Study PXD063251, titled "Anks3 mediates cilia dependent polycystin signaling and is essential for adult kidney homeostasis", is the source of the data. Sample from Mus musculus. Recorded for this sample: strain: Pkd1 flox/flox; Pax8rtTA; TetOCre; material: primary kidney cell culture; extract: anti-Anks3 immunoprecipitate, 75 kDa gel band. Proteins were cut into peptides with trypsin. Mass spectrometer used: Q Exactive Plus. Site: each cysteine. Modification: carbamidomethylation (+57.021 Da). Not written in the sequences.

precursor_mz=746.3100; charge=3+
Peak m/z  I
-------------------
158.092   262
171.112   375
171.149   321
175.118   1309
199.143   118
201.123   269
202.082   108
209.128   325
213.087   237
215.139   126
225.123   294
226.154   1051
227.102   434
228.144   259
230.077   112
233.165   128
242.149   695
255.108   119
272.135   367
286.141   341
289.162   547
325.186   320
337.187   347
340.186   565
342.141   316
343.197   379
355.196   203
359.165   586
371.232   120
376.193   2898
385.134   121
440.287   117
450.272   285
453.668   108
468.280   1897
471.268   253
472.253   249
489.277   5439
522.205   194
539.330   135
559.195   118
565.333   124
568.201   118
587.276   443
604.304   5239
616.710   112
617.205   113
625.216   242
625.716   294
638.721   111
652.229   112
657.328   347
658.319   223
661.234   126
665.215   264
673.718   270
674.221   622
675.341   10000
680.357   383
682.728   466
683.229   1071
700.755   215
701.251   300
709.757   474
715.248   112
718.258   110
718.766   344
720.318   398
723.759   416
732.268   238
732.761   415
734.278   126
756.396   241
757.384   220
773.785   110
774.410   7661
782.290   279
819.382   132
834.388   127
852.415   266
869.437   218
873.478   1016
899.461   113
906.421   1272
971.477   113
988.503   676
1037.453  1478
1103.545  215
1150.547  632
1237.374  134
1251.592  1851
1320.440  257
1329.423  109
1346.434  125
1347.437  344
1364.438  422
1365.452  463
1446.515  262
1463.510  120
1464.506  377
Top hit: KPELPDGDNDDDVVADISNR with an iron(III) ion in place of three protons (+52.911 Da); the site is not settled
Posterior probability: 90%
Source protein: Scinderin (Scin, Q60604)
Precursor neutral mass: 2235.908 Da
Fragment ions:
m/z 158.092: y1-NH3
m/z 171.112: internal-VA
m/z 171.149: internal-VV-CO
m/z 175.118: y1
m/z 199.143: internal-VV
m/z 201.123: internal-IS
m/z 202.082: internal-SN
m/z 209.128: b2-NH3
m/z 213.087: internal-PD
m/z 226.154: b2
m/z 227.102: internal-PE
m/z 230.077: internal-DN
m/z 272.135: y2-NH3
m/z 286.141: internal-VAD
m/z 289.162: y2
m/z 337.187: b3-H2O
m/z 340.186: internal-PEL
m/z 355.196: b3
m/z 359.165: y3-NH3
m/z 376.193: y3
m/z 385.134: internal-PDGD
m/z 440.287: a4
m/z 450.272: b4-H2O
m/z 468.280: b4
m/z 471.268: y4-H2O
m/z 472.253: y4-NH3
m/z 489.277: y4
m/z 565.333: b5
m/z 587.276: y5-NH3
m/z 604.304: y5
m/z 625.216: b11++
m/z 625.716: b11++ iso1
m/z 657.328: y6-H2O
m/z 658.319: y6-NH3
m/z 673.718: b12-H2O++
m/z 675.341: y6
m/z 680.357: b6
m/z 682.728: b12++
m/z 756.396: y7-H2O
m/z 757.384: y7-NH3
m/z 774.410: y7
m/z 852.415: b8
m/z 873.478: y8
m/z 971.477: y9-NH3
m/z 988.503: y9
m/z 1346.434: b12-H2O
m/z 1364.438: b12
m/z 1365.452: b12 iso1
m/z 1463.510: b13